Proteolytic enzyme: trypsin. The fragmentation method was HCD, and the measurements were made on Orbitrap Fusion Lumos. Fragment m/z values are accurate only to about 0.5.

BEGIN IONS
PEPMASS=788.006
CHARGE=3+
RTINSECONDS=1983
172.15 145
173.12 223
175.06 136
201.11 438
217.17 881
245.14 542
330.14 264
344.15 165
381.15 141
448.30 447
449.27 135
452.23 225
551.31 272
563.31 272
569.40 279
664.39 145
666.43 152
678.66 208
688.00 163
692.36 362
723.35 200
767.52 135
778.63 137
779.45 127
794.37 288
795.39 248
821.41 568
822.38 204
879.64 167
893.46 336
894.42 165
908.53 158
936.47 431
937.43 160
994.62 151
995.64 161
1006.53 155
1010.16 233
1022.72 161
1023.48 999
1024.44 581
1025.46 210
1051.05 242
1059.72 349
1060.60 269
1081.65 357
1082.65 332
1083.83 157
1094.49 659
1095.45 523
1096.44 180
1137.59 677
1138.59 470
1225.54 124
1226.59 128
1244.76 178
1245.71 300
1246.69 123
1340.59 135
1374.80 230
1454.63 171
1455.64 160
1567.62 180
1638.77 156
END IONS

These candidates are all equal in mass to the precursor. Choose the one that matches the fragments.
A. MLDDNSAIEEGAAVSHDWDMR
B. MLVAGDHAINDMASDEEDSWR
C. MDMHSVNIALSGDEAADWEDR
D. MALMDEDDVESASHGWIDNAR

B. Match counts for b and y ions: 6 for A, 22 for B, 4 for C and 6 for D.

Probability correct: 99%
Annotated peaks:
y1 175.06
y3 448.30
y4 563.31
y5 692.36
y6 821.41
y7 936.47
y8 1023.48
y9 1094.49
y10 1225.54
y11 1340.59
y12 1454.63
y13 1567.62
y14 1638.77
y18++ 1010.16
y19++ 1059.72
b2 245.14
b9 908.53
b11 1137.59
y15-H2O++ 879.64
a2 217.17
b3 or y2-NH3 344.15
b11++ or b6-H2O 569.40
y3 isotope 449.27
y6 isotope 822.38
y7 isotope 937.43
y8 isotope 1024.44
y9 isotope 1095.45
b11 isotope 1138.59
y12 isotope 1455.64